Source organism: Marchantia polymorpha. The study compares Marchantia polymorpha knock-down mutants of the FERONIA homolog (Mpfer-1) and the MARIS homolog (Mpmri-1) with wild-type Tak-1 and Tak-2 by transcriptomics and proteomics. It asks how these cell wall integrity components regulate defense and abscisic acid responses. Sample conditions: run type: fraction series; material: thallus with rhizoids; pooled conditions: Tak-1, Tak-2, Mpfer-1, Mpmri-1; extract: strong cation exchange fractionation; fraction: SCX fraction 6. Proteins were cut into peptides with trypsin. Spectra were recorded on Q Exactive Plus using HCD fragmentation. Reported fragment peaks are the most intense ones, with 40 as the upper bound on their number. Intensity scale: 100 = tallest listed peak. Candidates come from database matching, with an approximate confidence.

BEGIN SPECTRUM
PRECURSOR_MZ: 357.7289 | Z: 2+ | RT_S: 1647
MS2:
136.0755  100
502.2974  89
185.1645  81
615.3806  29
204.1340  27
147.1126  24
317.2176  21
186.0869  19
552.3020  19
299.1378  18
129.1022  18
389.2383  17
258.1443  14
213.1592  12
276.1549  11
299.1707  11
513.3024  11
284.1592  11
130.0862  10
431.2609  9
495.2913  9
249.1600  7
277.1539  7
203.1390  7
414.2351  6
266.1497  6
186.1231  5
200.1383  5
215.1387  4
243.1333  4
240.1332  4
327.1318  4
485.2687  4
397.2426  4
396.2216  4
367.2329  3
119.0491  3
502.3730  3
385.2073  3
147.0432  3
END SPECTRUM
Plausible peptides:
- VIANLGK 99%
Modifications: none | Bond coverage: 6 of 6 | Protein: Geranylgeranyl diphosphate synthase (AXG93_2253s1070, A0A176VUZ2) | Position in protein: 331-337 | Protein's organism: Marchantia polymorpha | Measured neutral mass: 713.443 Da
Peaks accounted for: 129.1022 is y1-H2O | 130.0862 is y1-NH3 | 147.1126 is y1 | 185.1645 is a2 | 186.0869 is internal-AN | 186.1231 is y2-H2O | 204.1340 is y2 | 213.1592 is b2 | 299.1707 is internal-IAN | 317.2176 is y3 | 414.2351 is y4-NH3 | 431.2609 is y4 | 485.2687 is y5-NH3 | 502.2974 is y5 | 615.3806 is y6